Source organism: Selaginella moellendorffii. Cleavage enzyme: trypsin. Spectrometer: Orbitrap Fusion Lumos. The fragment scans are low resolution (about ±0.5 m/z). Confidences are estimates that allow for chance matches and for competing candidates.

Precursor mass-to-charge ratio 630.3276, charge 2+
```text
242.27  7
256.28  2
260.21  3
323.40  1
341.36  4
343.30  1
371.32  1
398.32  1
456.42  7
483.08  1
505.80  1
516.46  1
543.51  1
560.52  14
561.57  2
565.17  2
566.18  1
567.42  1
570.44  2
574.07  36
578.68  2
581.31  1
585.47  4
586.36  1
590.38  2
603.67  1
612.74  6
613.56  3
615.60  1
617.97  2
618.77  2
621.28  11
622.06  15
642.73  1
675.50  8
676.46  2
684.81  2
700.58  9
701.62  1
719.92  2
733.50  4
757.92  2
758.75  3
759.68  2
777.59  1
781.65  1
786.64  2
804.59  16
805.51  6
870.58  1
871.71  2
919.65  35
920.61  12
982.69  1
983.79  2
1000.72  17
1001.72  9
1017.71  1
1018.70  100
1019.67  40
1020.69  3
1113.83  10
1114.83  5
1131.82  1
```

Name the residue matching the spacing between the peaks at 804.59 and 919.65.
The match is aspartate (D): gap 115.06, residue mass 115.03.

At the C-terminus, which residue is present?
Residue: lysine (K).

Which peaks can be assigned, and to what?
y2 260.21
y5 560.52
y6 675.50
y7 804.59
y8 919.65
y9 1018.70
y10²⁺ 574.07
b3 341.36
b4 456.42
b5 585.47
b6 700.58
b9 1000.72
b10 1113.83
y10-H2O²⁺ 565.17
p-H2O²⁺ 621.28
y5+i 561.57
b5+i 586.36
y6+i 676.46
b6+i 701.62
y7+i 805.51
y8+i 920.61
b9+i 1001.72
y9+i 1019.67
b10+i 1114.83

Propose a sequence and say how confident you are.
IKVDEDGNELK (0.99)

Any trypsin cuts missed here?
missed=1; after K2.

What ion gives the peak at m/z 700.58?
m/z: 700.58 | Ion: b6 | Description: the first 6 residues (IKVDED), charge 1+

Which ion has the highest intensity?
At m/z 1018.70 the ion is y9, which denotes the last 9 residues (VDEDGNELK), charge 1+.

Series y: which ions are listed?
y2, y5, y6, y7, y8, y9 and y10.